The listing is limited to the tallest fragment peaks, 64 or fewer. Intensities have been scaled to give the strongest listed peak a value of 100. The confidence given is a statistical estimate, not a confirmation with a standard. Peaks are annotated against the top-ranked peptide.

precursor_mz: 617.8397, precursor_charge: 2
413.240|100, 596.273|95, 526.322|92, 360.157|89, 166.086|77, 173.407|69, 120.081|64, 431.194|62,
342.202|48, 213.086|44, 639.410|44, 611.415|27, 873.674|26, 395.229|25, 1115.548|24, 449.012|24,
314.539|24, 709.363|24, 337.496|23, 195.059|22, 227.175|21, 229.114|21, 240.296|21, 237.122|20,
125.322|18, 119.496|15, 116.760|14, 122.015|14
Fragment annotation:
ion	m/z
imm. F	120.081
y1+	166.086
internal-PD	213.086
internal-LL	227.175
b2+	229.114
y2+	237.122
b3+	342.202
internal-PDF	360.157
internal-DLLA	413.240
internal-PDFA	431.194
b5+	526.322
y5+	596.273
a6+	611.415
b6+	639.410
y6+	709.363
Call: LDLLAIPDFAF
ID confidence: 98%
Theoretical neutral mass: 1233.6645 Da
Intensity explained: 72%
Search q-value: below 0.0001
Source protein: Aminopeptidase (pepN, A0A0D8FXE1)
Location: 254-264
Taxon: Ferrimicrobium acidiphilum
Neutral mass: 1233.665 Da

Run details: Source organism: Ferrimicrobium acidiphilum DSM 19497. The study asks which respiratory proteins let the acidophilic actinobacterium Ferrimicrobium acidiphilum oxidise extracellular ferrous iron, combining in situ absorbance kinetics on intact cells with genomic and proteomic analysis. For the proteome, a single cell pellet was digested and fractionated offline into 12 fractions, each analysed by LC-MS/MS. Sample conditions: strain: DSM 19497; material: cells. For digestion, trypsin was used. Instrument: Orbitrap Fusion; fragmentation: HCD.